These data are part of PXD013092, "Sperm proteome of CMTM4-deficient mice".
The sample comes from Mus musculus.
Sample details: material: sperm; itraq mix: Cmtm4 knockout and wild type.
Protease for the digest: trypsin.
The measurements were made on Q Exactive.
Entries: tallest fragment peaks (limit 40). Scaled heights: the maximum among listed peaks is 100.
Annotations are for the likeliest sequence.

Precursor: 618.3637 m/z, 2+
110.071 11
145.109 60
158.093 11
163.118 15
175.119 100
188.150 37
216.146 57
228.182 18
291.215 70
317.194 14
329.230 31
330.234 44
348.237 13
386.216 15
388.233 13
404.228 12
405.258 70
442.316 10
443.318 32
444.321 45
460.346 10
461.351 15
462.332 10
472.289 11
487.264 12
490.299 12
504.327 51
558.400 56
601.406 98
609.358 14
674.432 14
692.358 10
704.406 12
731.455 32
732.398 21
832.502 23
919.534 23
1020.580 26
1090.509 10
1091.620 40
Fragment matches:
291.215	y1
405.258	y2
504.327	y3
674.432	y5
731.455	y6
832.502	y7
919.534	y8
1020.580	y9
216.146	b1
317.194	b2
404.228	b3
732.398	b7
388.233	y2-NH3
386.216	b3-H2O
487.264	b4-H2O
188.150	a1
704.406	a7
609.358	parent-H2O^2+
145.109	whole tag
Likeliest peptide: [iTRAQ4plex]-ATSTGGIVNK[iTRAQ4plex]
Assignment confidence: 0.99
Modified residues: an iTRAQ 4-plex tag on the N-terminus and an iTRAQ 4-plex tag on K10
Precursor mass error: +0.3 ppm
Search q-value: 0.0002
Protein match: Isoaspartyl peptidase/L-asparaginase (Asrgl1, Q8C0M9)
Specificity: one end was not made by the enzyme